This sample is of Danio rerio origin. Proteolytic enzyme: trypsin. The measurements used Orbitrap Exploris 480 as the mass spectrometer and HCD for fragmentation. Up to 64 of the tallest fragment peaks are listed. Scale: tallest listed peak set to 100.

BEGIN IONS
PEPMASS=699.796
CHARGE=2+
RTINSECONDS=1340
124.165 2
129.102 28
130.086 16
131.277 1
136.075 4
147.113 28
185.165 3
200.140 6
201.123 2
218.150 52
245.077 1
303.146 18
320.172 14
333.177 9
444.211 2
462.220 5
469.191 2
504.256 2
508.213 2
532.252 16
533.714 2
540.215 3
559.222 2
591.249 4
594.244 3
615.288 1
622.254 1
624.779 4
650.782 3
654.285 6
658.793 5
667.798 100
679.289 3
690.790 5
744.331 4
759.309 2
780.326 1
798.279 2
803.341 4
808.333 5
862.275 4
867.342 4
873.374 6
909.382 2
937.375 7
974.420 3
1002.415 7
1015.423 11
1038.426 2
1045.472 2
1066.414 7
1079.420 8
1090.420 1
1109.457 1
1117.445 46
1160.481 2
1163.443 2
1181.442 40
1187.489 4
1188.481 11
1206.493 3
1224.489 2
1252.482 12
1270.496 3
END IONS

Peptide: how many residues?
Residues: 11.

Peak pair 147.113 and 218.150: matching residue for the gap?
A difference of 71.037 is observed; it matches alanine (A), residue mass 71.037.

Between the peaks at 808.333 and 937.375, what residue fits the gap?
Gap 129.042: glutamate (E), residue mass 129.043.

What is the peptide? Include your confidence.
* YRPDM[Oxidation]EEEDAK	99%

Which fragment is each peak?
667.798 is precursor-CH4SO²⁺, 218.150 is y2, 1117.445 is b9-CH4SO, 1181.442 is b9, 129.102 is y1-H2O, 147.113 is y1, 303.146 is b2-NH3, 532.252 is b4, 130.086 is y1-NH3, 320.172 is b2, 1252.482 is b10, 1015.423 is y9-CH4SO, 1188.481 is b10-CH4SO, 333.177 is y3, 1079.420 is y9, 937.375 is b7, 1066.414 is b8, 1002.415 is b8-CH4SO, 200.140 is y2-H2O, 873.374 is b7-CH4SO, 690.790 is precursor-H2O²⁺, 808.333 is b6, 462.220 is y4, 803.341 is y7-CH4SO, 867.342 is y7, 744.331 is b6-CH4SO, 136.075 is Imm-Y, 540.215 is y9²⁺, 679.289 is b5, 469.191 is b7²⁺, 504.256 is a4, 444.211 is y4-H2O, 1163.443 is b9-H2O, 508.213 is y9-CH4SO²⁺, 1038.426 is a8, 201.123 is y2-NH3, 909.382 is a7, 1224.489 is a10, 533.714 is b8²⁺, 245.077 is int ED, 615.288 is b5-CH4SO

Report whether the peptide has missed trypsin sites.
None.

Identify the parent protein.
Proteasome subunit beta (psmb7, A0A8M9PQK9), residues 185 to 195.

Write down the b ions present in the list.
b2, b4, b5, b6, b7, b8, b9 and b10.